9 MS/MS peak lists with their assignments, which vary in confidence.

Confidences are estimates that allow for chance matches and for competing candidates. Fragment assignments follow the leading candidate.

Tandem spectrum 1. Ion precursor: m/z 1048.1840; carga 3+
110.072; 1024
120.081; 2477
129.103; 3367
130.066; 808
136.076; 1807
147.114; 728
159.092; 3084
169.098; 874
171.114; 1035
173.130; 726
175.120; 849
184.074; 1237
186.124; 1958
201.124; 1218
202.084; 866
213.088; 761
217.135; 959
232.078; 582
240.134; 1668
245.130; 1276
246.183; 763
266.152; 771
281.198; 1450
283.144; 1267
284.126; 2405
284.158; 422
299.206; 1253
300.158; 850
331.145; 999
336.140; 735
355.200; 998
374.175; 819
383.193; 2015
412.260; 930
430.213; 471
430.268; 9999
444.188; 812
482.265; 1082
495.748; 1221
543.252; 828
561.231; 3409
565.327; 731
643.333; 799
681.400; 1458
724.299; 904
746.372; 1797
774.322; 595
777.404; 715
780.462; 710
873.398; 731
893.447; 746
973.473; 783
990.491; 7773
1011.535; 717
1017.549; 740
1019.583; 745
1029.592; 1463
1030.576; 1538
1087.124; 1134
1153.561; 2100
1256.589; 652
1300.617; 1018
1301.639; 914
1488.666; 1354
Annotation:
- y1, 147.114
- y2, 246.183
- y4, 430.268
- y7, 746.372
- y8, 893.447
- y9, 990.491
- y9++, 495.748
- y10, 1153.561
- y11, 1300.617
- y13, 1488.666
- b2, 186.124
- b3, 299.206
- b7, 681.400
- b8, 780.462
- b10, 1011.535
- b17++, 777.404
- y1-H2O, 129.103
- y4-H2O, 412.260
- y9-NH3, 973.473
- b2-NH3, 169.098
- b3-H2O, 281.198
- internal AV, 171.114
- internal SN-H2O, 184.074
- internal SN, 202.084
- internal PD, 213.088
- internal PF-CO, 217.135
- internal AC[+57.0215], 232.078
- internal PF, 245.130
- internal PDA, 284.126
- internal VAC[+57.0215], 331.145
- internal GMF, 336.140
- internal PDAV, 383.193
- internal VVAC[+57.0215], 430.213
- internal PDAVV, 482.265
- internal PFSND, 561.231
- F immonium, 120.081
- Y immonium, 136.076
Assignment: GKLPDAVVAC[+57.0215]VGGGSNAVGMFYPFSNDPSVK picked at isotope +2
Chance of being right: 0.98
Molecular formula: C139H214N36O43S2 | Intensity explained: 70% | Bonds covered: 15 of 30 | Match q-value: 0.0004 | Protein: Tryptophan synthase (trp-3, P13228) | Order not fixed by the main ion series: G1-K2, P4-V7, A9-C10, V11-A17, G19-M20, S25-D27, P28-S29

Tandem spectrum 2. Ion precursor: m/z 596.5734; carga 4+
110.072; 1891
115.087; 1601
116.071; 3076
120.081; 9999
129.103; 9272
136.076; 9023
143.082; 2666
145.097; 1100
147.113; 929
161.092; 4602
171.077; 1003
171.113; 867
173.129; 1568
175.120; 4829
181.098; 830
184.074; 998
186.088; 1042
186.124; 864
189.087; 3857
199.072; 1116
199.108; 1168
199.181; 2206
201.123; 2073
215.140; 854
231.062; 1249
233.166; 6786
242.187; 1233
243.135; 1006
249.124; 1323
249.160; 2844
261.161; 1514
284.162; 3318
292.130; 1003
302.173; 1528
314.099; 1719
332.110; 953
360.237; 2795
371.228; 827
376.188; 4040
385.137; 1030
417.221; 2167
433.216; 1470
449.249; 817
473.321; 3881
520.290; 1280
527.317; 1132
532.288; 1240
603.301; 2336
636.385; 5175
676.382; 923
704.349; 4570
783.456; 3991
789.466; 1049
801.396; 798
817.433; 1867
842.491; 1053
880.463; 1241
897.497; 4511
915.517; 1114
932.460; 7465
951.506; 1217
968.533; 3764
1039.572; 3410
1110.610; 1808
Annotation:
- y1, 175.120
- y3, 360.237
- y4, 473.321
- y5, 636.385
- y6, 783.456
- y7, 897.497
- y7++, 449.249
- y8, 968.533
- y9, 1039.572
- y9++, 520.290
- y10, 1110.610
- b2, 189.087
- b3, 302.173
- y7-NH3, 880.463
- y8-NH3, 951.506
- b2-H2O, 171.077
- b3-H2O, 284.162
- a2, 161.092
- internal AA-CO, 115.087
- internal AA, 143.082
- internal LG, 171.113
- internal SL-CO, 173.129
- internal AN, 186.088
- internal GK, 186.124
- internal SL, 201.123
- internal IE-CO, 215.140
- internal DD, 231.062
- internal IK, 242.187
- internal IE, 243.135
- internal DDT-H2O, 314.099
- internal DDT, 332.110
- internal KIE, 371.228
- F immonium, 120.081
- Y immonium, 136.076
Assignment: TSLIKIEGVDDTAAANFYLGKR picked at isotope +1
Chance of being right: 0.99
Molecular formula: C106H172N28O34 | Intensity explained: 57% | Bonds covered: 11 of 21 | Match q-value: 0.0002 | Protein: 60S ribosomal protein L33 (NCU09109, Q7S156) | Order not fixed by the main ion series: T1-S2, I4-T12, G20-K21

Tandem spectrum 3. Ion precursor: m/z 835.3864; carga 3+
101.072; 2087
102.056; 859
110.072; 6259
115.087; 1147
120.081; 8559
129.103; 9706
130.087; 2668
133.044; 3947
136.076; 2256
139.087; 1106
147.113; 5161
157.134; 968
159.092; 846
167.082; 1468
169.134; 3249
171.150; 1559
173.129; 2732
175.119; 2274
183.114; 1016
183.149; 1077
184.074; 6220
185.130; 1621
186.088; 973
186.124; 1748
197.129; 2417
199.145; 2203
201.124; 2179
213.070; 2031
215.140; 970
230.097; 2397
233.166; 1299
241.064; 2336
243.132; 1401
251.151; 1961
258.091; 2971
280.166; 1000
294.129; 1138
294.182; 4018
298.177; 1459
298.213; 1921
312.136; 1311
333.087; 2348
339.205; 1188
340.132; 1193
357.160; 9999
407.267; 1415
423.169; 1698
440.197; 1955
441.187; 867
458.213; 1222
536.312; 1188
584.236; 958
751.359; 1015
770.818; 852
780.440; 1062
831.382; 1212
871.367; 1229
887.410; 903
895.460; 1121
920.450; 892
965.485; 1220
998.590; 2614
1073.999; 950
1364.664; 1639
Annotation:
- y1, 147.113
- y2, 294.182
- y3, 407.267
- y4, 536.312
- y6, 780.440
- y7, 895.460
- y11, 1364.664
- y12++, 751.359
- y18++, 1073.999
- b2, 258.091
- b3, 357.160
- b4, 458.213
- y1-H2O, 129.103
- y1-NH3, 130.087
- b4-H2O, 440.197
- a1, 133.044
- a2, 230.097
- internal PV-CO, 169.134
- internal VT-CO, 173.129
- internal VT-H2O, 183.114
- internal GQ, 186.088
- internal PV, 197.129
- internal VT, 201.124
- internal EL-CO, 215.140
- internal EL, 243.132
- internal IH, 251.151
- internal PVT-H2O, 280.166
- internal PVT, 298.177
- internal C[+57.0215]GD, 333.087
- Q immonium, 101.072
- E immonium, 102.056
- H immonium, 110.072
- F immonium, 120.081
Assignment: C[+57.0215]PVTVC[+57.0215]GDIHGQFHDLMELFK picked at isotope +1
Chance of being right: 0.99
Molecular formula: C110H167N29O32S3 | Intensity explained: 65% | Bonds covered: 11 of 20 | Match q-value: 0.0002 | Protein: Serine/threonine-protein phosphatase PP2A catalytic subunit (pph-1, P48580) | Order not fixed by the main ion series: C1-P2, V5-I9, G11-H14, L16-M17

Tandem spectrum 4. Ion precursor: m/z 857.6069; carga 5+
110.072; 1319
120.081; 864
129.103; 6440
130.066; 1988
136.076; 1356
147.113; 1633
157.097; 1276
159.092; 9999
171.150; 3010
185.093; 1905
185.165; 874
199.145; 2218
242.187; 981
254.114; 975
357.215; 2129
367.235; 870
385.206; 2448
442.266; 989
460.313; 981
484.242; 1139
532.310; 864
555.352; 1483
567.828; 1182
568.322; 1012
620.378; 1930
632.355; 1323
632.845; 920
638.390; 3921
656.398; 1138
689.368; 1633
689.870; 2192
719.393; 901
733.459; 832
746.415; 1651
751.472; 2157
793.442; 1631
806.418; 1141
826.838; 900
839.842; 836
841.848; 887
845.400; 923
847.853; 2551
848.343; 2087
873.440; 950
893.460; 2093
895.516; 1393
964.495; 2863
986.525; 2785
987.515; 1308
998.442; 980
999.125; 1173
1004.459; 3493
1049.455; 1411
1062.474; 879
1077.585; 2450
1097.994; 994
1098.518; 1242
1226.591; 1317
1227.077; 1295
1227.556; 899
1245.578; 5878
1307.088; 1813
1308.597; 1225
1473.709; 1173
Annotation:
- y1, 147.113
- y11, 1308.597
- y18++, 1098.518
- y21++, 1227.077
- y22++, 1307.088
- b2, 199.145
- b9, 873.440
- b10, 986.525
- y1-H2O, 129.103
- a2, 171.150
- H immonium, 110.072
- Y immonium, 136.076
- W immonium, 159.092
Assignment: VVLDTGSSNLWVPSSQC[+57.0215]GSIAC[+57.0215]YLHN[+0.9840]KYESSESSTYKK picked at isotope +1
Chance of being right: 0.50
Runners-up: VVLDTGSSNLWVPSSQC[+57.0215]GSIAC[+57.0215]YLHNKYESSESSTYKK picked at isotope +2 (0.10)

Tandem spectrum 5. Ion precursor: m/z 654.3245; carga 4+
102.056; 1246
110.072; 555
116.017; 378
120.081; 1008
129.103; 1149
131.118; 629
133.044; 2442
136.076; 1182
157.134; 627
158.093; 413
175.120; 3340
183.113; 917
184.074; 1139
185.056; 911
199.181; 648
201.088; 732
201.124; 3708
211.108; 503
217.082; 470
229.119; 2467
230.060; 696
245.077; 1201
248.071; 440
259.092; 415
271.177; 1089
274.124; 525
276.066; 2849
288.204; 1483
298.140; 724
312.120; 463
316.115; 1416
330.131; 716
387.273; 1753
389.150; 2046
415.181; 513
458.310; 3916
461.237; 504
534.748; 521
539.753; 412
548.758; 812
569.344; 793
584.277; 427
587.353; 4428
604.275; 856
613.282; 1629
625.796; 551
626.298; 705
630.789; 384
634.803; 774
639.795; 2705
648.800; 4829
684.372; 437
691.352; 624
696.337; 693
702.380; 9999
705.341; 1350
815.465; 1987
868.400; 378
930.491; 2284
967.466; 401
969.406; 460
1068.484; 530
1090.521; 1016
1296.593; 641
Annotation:
- y1, 175.120
- y2, 288.204
- y3, 387.273
- y4, 458.310
- y5, 587.353
- y6, 702.380
- y7, 815.465
- y8, 930.491
- y9, 1090.521
- b2, 229.119
- b7, 868.400
- b8, 967.466
- b9++, 548.758
- b10++, 613.282
- b11, 1296.593
- b11++, 648.800
- b12++, 705.341
- y1-NH3, 158.093
- y2-NH3, 271.177
- y5-H2O, 569.344
- y6-H2O, 684.372
- b2-H2O, 211.108
- b9-H2O++, 539.753
- b10-H2O++, 604.275
- b11-H2O++, 639.795
- b12-H2O++, 696.337
- a1, 102.056
- a2, 201.124
- internal EA, 201.088
- internal DE-CO, 217.082
- internal DE, 245.077
- internal DC[+57.0215]-CO, 248.071
- internal EE, 259.092
- internal LC[+57.0215], 274.124
- internal DC[+57.0215], 276.066
- internal EEA-H2O, 312.120
- internal DEA, 316.115
- internal EEA, 330.131
- internal C[+57.0215]VE, 389.150
- internal DEAV, 415.181
- H immonium, 110.072
- C(cam) immonium, 133.044
Assignment: EVVKHDC[+57.0215]VEEAILC[+57.0215]DIDEAVIR picked at isotope +2
Chance of being right: 0.99
Molecular formula: C110H182N30O39S2 | Intensity explained: 82% | Bonds covered: 16 of 21 | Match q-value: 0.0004 | Protein: Spermidine synthase (spe-3, Q9Y8H7) | Order not fixed by the main ion series: E1-V2, V3-C7

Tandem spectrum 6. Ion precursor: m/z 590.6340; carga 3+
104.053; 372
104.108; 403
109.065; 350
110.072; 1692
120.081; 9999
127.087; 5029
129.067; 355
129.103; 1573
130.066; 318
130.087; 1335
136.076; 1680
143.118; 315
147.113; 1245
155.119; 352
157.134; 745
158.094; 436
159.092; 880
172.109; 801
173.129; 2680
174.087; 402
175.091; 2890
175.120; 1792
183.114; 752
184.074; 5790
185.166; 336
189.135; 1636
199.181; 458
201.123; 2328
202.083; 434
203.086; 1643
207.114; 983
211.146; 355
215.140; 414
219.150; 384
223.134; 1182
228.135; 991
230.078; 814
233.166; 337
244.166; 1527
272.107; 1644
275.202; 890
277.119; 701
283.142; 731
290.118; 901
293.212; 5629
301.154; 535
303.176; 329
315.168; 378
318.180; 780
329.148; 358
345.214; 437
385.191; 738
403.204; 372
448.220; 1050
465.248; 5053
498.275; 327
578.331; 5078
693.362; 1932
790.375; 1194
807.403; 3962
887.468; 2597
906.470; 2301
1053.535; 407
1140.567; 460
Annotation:
- y1, 175.120
- y2, 318.180
- y3, 465.248
- y4, 578.331
- y5, 693.362
- y6, 807.403
- y7, 906.470
- y8, 1053.535
- y9, 1140.567
- b2, 203.086
- b3, 290.118
- b4, 403.204
- y1-NH3, 158.094
- y2-NH3, 301.154
- y3-NH3, 448.220
- y6-NH3, 790.375
- b3-H2O, 272.107
- b4-H2O, 385.191
- b5-H2O, 498.275
- a2, 175.091
- internal SI-CO, 173.129
- internal NS-CO, 174.087
- internal SI-H2O, 183.114
- internal NS-H2O, 184.074
- internal SI, 201.123
- internal NS, 202.083
- internal LN, 228.135
- internal ND, 230.078
- internal LNS, 315.168
- internal VND, 329.148
- M immonium, 104.053
- F immonium, 120.081
Assignment: AMSILNSFVNDIFE[+14.0157]R
Chance of being right: 0.80
Runners-up: AMSILNSFVNDIFER[+14.0157] (0.10)
Protein: Histone H2B (hh2b, P37210)

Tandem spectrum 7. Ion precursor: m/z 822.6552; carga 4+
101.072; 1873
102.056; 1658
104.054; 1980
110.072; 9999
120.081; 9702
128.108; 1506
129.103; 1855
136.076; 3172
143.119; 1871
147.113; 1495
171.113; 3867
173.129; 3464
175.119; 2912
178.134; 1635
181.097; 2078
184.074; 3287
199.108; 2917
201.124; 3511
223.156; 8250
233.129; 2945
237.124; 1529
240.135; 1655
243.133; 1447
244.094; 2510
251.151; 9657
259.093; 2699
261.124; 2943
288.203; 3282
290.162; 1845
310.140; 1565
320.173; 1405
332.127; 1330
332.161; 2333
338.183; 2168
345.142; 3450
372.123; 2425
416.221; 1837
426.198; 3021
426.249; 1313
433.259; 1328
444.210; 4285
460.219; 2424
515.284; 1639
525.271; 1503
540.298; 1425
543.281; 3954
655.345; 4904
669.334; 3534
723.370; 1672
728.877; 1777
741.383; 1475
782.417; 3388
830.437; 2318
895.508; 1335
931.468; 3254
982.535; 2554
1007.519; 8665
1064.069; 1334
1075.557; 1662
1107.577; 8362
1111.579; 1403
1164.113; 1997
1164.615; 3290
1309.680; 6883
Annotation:
- y1, 147.113
- y4, 426.249
- y5, 540.298
- y6, 669.334
- y7, 782.417
- y8, 895.508
- y9, 982.535
- y10, 1111.579
- y12, 1309.680
- y12++, 655.345
- y13++, 728.877
- b2, 201.124
- b5, 444.210
- b6, 543.281
- b8, 741.383
- y1-H2O, 129.103
- b3-H2O, 240.135
- b5-H2O, 426.198
- b6-H2O, 525.271
- b8-H2O, 723.370
- a2, 173.129
- a6, 515.284
- internal GL-CO, 143.119
- internal GL, 171.113
- internal PT-H2O, 181.097
- internal PT, 199.108
- internal PY-CO, 233.129
- internal LE, 243.133
- internal EN, 244.094
- internal EE, 259.093
- internal PY, 261.124
- internal EMA, 332.127
- internal PYA, 332.161
- internal TGAD, 345.142
- internal PYAQ, 460.219
- Q immonium, 101.072
- E immonium, 102.056
- M immonium, 104.054
- H immonium, 110.072
- F immonium, 120.081
- Y immonium, 136.076
Assignment: VTGADVPTPYAQGLEEMAFPTESLIENHAAK picked at isotope +1
Chance of being right: 0.90
Molecular formula: C145H224N36O49S | Intensity explained: 61% | Bonds covered: 14 of 30 | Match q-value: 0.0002 | Protein: Pyruvate dehydrogenase E1 component subunit beta (ace-3, Q1K937) | Order not fixed by the main ion series: V1-T2, G3-D5, P7-T8, P9-A18, P20-T21, H28-A30

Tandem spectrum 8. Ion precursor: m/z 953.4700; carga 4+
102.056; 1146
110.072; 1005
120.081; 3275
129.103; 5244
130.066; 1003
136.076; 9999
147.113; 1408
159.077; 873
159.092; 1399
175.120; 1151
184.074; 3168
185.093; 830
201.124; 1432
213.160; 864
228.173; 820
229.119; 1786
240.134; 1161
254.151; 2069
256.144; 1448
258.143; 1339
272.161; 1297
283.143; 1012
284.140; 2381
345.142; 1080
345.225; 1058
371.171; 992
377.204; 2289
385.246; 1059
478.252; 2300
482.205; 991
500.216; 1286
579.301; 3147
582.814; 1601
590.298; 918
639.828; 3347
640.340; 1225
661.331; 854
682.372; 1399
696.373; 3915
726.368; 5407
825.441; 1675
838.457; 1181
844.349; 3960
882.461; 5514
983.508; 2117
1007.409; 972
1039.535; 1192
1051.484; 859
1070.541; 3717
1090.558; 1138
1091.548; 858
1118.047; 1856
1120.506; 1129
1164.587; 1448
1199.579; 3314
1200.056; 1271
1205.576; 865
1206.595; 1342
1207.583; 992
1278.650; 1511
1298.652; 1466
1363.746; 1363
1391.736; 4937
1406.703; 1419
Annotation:
- y1, 147.113
- y3, 377.204
- y4, 478.252
- y5, 579.301
- y6, 726.368
- y7, 825.441
- y8, 882.461
- y9, 983.508
- y10, 1070.541
- y11, 1199.579
- y12, 1298.652
- b2, 228.173
- b8, 1039.535
- b11, 1278.650
- b11++, 639.828
- b12, 1391.736
- b12++, 696.373
- b20++, 1118.047
- y1-H2O, 129.103
- y2-H2O, 258.143
- y2-NH3++, 130.066
- a12, 1363.746
- internal TG, 159.077
- internal VE-CO, 201.124
- internal IV, 213.160
- internal VE, 229.119
- internal PAA, 240.134
- internal PW-CO, 256.144
- internal PW, 284.140
- internal TGAD, 345.142
- internal PWS, 371.171
- internal PWSE, 500.216
- E immonium, 102.056
- F immonium, 120.081
- Y immonium, 136.076
- W immonium, 159.092
Assignment: VKFYTERDPAAIPWSETGADYIVESTGVFTTTEK picked at isotope +2
Chance of being right: 0.90
Molecular formula: C173H258N40O57 | Intensity explained: 70% | Bonds covered: 16 of 33 | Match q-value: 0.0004 | Protein: Glyceraldehyde-3-phosphate dehydrogenase (gpd-1, P54118) | Order not fixed by the main ion series: V1-K2, F3-D8, P9-A11, P13-D20, Y21-I22, T32-E33

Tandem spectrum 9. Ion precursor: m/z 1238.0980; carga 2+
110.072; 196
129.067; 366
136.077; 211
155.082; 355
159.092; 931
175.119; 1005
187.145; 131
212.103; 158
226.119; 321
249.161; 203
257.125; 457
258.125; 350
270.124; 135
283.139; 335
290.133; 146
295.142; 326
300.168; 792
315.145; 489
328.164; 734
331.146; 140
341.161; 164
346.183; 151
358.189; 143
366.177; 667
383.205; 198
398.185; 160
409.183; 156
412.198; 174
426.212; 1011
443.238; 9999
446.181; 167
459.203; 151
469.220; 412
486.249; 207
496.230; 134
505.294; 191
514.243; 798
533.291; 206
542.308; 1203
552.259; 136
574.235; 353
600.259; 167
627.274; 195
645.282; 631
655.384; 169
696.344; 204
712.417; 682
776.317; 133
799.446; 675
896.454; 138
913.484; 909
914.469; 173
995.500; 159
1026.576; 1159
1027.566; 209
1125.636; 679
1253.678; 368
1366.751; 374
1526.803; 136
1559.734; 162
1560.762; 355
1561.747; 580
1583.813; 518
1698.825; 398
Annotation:
- y1, 175.119
- y3, 346.183
- y4, 443.238
- y5, 542.308
- y6, 655.384
- y7, 712.417
- y8, 799.446
- y9, 913.484
- y10, 1026.576
- y11, 1125.636
- y12, 1253.678
- y14, 1526.803
- y15, 1583.813
- b2, 129.067
- b4, 257.125
- b5, 328.164
- b6, 514.243
- b7, 645.282
- b8, 776.317
- y4-NH3, 426.212
- y9-NH3, 896.454
- b6-H2O, 496.230
- b7-H2O, 627.274
- a5, 300.168
- a6, 486.249
- internal PG, 155.082
- internal AW, 258.125
- internal GAW, 315.145
- internal GC[+57.0215]L, 331.146
- internal GC[+57.0215]LQ, 459.203
- W immonium, 159.092
Assignment: GAAGAWMMNGC[+57.0215]LQVLNSGLVPGNR picked at isotope +2
Chance of being right: 0.55
Runners-up: GAAGAWMMN[+0.9840]GC[+57.0215]LQVLNSGLVPGNR picked at isotope +1 (0.45)
Protein: Fatty acid synthase subunit alpha (cel-1, V5IMT9)

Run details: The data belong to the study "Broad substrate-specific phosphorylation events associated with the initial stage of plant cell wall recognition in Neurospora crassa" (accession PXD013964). Sample organism: Neurospora crassa. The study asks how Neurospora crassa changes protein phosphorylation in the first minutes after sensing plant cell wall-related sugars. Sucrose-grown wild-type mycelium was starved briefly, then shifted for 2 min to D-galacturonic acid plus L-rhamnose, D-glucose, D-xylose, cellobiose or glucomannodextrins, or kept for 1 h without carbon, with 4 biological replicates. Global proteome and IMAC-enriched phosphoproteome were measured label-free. Sample conditions: strain: FGSC 2489; genotype: wild type; medium: Vogel's salts, pre-grown on 2% sucrose; treatment: D-xylose; dose: 2 mM; time: 2 minute. The proteins had been digested by trypsin. Analysis was carried out on Q Exactive.